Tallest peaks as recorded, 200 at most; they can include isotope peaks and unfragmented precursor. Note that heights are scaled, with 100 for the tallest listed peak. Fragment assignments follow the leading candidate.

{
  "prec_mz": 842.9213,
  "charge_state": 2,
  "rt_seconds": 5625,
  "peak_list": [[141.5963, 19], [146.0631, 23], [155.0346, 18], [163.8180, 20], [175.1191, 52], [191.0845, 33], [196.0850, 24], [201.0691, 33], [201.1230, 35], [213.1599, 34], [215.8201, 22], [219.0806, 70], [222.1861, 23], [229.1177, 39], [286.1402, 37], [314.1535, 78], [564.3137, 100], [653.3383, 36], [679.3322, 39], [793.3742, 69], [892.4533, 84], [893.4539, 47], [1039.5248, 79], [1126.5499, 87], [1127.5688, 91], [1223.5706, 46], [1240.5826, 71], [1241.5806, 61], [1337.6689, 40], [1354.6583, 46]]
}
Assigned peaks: y1 = 175.1191; a2 = 191.0845; b2-H2O = 201.0691; internal SI = 201.1230; b2 = 219.0806; internal DI = 229.1177; b3-H2O = 314.1535; y4 = 564.3137; y5 = 679.3322; y6 = 793.3742; b8 = 892.4533; b8 iso1 = 893.4539; y8 = 1039.5248; y9 = 1126.5499; y10-NH3 = 1223.5706; y10 = 1240.5826; y10 iso1 = 1241.5806
First choice: MSILNSFVNDIFER
Match confidence: confident
Molecular formula: C75H117N19O23S
Mass error: -0.6 ppm
Matched intensity: 70%
Precursor neutral mass: 1683.828 Da
Specificity: one end was not made by the enzyme
Stretches of unproven order: M1-S2, F7-V8, I11-E13

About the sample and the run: The sample comes from Madurella mycetomatis. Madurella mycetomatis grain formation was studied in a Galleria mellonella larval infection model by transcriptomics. Conditions of this sample: strain: MM55; material: mycelia; treatment: iron limitation; time: 7 days; medium: iron-deplete yeast nitrogen base with glucose and glutamine, pH 6.5; extract: SDS lysate, FASP tryptic digest. Proteins were proteolysed with trypsin. The instrument was Q Exactive, and the fragmentation method was HCD.